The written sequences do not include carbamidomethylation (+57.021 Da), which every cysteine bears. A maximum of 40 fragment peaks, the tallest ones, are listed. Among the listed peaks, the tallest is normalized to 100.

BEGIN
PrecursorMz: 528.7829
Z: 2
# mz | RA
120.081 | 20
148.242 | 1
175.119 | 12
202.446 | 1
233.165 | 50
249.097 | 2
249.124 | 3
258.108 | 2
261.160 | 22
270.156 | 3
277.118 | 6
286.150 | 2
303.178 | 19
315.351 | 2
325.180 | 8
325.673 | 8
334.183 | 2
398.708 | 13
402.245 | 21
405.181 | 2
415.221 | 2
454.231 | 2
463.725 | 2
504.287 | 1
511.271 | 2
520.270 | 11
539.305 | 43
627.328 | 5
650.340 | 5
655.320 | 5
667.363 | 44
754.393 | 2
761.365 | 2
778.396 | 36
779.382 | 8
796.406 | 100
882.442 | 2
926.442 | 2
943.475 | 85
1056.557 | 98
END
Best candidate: LFEQHVQR, probability 99%
Modified residues: none | Elemental formula: C47H73N15O13 | Precursor mass error: +0.0 ppm | Intensity explained: 96% | Bond coverage: 7 of 7 | Order not shown by the fragments: none
Annotation:
  120.081 imm F
  175.119 y1+
  233.165 a2+
  249.124 int FE-CO
  258.108 int EQ
  261.160 b2+
  270.156 y4++
  277.118 int FE
  286.150 y2-NH3+
  303.178 y2+
  325.673 y5-NH3++
  334.183 y5++
  398.708 y6++
  402.245 y3+
  405.181 int FEQ
  463.725 y7-NH3++
  520.270 p-NH3++
  539.305 y4+
  627.328 a5+
  650.340 y5-NH3+
  655.320 b5+
  667.363 y5+
  754.393 b6+
  778.396 y6-H2O+
  779.382 y6-NH3+
  796.406 y6+
  882.442 b7+
  926.442 y7-NH3+
  943.475 y7+
  1056.557 p+

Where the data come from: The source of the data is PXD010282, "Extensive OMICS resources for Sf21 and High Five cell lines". The study's record names Spodoptera frugiperda and Trichoplusia ni. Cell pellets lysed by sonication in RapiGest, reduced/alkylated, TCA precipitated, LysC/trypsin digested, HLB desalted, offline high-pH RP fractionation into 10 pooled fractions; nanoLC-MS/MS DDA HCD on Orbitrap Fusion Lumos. Conditions of this sample: strain: High Five; material: cells; extract: tryptic peptides, high pH reversed-phase prefractionated; method: MaxQuant Andromeda peak list, HCD FTMS. The peptides come from proteins digested with trypsin. Fragments with a clear isotope pattern were recalculated as singly charged ions.